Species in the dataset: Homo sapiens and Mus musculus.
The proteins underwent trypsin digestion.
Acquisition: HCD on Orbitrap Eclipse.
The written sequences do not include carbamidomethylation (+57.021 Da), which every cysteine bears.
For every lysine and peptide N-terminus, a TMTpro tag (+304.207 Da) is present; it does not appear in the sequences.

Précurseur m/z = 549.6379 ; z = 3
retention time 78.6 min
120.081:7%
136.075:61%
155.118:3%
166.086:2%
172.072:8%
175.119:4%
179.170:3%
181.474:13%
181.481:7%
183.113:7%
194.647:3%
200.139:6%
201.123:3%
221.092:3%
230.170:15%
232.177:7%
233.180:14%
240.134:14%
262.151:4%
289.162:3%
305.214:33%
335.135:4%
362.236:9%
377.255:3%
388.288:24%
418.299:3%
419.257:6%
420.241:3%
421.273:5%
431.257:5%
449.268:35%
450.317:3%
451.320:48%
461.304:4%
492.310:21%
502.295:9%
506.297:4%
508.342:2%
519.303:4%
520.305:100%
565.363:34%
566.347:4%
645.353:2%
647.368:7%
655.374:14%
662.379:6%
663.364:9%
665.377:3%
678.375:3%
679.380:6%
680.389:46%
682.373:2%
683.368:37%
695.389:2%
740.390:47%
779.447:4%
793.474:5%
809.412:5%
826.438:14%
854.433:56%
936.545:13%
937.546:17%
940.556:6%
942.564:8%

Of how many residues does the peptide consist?
Length: 10 residues.

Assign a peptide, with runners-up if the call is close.
GSAYGNIDNK (99%)

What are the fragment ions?
451.320 is y1; 565.363 is y2; 680.389 is y3; 793.474 is y4; 362.236 is b1; 449.268 is b2; 520.305 is b3; 683.368 is b4; 740.390 is b5; 854.433 is b6; 662.379 is y3-18; 663.364 is y3-17; 431.257 is b2-18; 502.295 is b3-18; 421.273 is a2; 492.310 is a3; 655.374 is a4; 826.438 is a6; 172.072 is int GN; 221.092 is int YG; 335.135 is int YGN; 136.075 is imm(Y); 305.214 is intact tag

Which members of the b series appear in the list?
b1, b2, b3, b4, b5 and b6.

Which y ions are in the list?
y1, y2, y3 and y4.

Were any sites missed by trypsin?
Count: 0.

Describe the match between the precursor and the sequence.
Theoretical m/z 549.6380; mass error -0.1 ppm.